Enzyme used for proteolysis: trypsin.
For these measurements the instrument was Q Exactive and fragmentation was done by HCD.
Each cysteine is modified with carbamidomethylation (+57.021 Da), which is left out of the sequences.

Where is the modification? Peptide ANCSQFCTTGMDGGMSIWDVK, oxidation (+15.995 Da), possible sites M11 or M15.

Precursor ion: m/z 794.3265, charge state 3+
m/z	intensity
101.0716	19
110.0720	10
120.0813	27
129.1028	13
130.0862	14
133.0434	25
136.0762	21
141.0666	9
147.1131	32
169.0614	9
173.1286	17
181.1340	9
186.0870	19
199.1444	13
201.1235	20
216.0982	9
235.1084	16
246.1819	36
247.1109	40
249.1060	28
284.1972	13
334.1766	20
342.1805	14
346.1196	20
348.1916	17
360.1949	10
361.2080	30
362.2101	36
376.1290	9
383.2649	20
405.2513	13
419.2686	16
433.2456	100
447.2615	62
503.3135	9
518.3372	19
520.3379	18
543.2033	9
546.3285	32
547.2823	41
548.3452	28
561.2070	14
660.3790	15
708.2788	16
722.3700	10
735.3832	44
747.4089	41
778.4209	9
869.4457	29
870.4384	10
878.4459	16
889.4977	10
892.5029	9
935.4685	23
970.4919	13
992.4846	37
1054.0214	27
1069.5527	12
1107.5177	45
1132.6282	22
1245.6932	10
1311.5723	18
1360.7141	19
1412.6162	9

M11, not M15, is consistent with y8 at 935.4685, y9 at 992.4846 and y10 at 1107.5177. It is on M11, making the peptide ANCSQFCTTGM[+15.9949]DGGMSIWDVK.

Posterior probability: 99%
Identified fragments: y10 1107.52; y4 547.28; y6 747.41; y9 992.48; y2 246.18; y1 147.11; y3 361.21; F immonium 120.08; C(cam) immonium 133.04; y8 935.47; b3 346.12; b2 186.09; Q immonium 101.07; y12 1311.57; b6 708.28; y7 878.45; y5 660.38; y1-NH3 130.09; b5 561.21; y1-H2O 129.10; b2-NH3 169.06; y13 1412.62; CSQ internal 376.13; b5-H2O 543.20